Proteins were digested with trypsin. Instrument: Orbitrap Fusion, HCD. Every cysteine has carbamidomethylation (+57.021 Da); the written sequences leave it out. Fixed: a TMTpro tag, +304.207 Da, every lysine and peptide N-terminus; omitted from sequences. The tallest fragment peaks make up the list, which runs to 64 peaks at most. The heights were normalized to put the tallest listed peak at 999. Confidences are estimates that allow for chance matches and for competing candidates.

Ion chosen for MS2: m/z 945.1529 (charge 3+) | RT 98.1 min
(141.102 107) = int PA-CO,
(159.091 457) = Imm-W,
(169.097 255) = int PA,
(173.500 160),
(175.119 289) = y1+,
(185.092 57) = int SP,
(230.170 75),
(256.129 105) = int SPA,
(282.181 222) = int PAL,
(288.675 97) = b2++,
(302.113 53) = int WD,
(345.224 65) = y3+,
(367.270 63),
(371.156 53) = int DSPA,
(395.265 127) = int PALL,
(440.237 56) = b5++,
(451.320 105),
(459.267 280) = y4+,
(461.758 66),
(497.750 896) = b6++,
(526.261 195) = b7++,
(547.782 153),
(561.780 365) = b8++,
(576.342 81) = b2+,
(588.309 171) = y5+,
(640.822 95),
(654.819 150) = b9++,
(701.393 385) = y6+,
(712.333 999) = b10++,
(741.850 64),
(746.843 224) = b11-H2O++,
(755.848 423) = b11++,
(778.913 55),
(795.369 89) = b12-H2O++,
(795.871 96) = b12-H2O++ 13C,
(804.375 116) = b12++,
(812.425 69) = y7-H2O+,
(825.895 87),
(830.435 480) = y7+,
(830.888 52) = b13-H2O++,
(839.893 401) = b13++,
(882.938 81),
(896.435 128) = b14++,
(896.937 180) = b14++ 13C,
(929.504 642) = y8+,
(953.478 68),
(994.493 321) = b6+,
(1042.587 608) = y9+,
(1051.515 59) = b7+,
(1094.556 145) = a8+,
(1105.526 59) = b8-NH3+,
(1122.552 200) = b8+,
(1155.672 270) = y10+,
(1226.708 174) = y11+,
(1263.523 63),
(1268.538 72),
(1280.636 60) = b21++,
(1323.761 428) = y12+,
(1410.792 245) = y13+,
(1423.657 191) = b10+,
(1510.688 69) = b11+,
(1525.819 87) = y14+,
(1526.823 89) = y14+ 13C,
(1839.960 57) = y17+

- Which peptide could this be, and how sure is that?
  1. RDTMADGAWDSPALLVELENAVR 0.99